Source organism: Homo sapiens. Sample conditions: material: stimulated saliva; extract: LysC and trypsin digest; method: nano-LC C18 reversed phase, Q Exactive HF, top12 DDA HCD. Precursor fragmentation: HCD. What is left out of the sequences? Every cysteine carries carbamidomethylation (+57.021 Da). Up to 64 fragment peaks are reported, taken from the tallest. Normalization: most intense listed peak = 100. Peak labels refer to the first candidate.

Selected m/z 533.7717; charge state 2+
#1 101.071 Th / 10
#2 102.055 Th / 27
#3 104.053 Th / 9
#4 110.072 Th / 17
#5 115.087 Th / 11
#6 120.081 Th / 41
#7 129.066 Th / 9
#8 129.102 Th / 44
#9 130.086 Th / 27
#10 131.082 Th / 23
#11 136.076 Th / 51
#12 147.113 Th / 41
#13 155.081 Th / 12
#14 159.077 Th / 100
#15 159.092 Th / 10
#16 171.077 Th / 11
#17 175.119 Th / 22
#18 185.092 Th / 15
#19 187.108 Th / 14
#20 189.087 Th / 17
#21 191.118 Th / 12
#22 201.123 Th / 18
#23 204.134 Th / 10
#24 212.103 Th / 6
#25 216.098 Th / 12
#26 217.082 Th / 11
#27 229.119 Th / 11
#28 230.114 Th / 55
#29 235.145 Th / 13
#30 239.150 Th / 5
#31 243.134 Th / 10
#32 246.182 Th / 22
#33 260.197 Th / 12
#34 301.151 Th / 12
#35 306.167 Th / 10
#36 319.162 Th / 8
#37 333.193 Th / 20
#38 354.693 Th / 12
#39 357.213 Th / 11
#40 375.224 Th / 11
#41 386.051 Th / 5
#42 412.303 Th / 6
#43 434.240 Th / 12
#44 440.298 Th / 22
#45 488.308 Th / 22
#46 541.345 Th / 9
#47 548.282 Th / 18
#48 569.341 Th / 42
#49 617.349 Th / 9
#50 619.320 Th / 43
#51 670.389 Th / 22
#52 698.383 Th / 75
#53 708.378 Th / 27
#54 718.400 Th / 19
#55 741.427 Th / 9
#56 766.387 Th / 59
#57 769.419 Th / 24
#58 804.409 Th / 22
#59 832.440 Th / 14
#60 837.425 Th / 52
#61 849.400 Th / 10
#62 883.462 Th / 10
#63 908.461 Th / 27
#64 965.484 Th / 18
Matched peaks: 101.071 is int(GA-CO), 120.081 is imm F, 129.066 is int(GA), 129.102 is y1-H2O+, 130.086 is y1-NH3+, 131.082 is a2+, 147.113 is y1+, 159.077 is b2+, 159.092 is imm W, 212.103 is b3-H2O+, 216.098 is int(NT), 230.114 is b3+, 301.151 is b4+, 333.193 is y2+, 434.240 is y3+, 548.282 is y4+, 619.320 is y5+, 766.387 is y6+, 837.425 is y7+, 908.461 is y8+, 965.484 is y9+
Rank 1: TGAAFANTWK
Est. probability: 0.99
Not ruled out: none close
Mods: none; Formula: C49H71N13O14; Calculated monoisotopic mass: 1065.5243 Da; Organism: Homo sapiens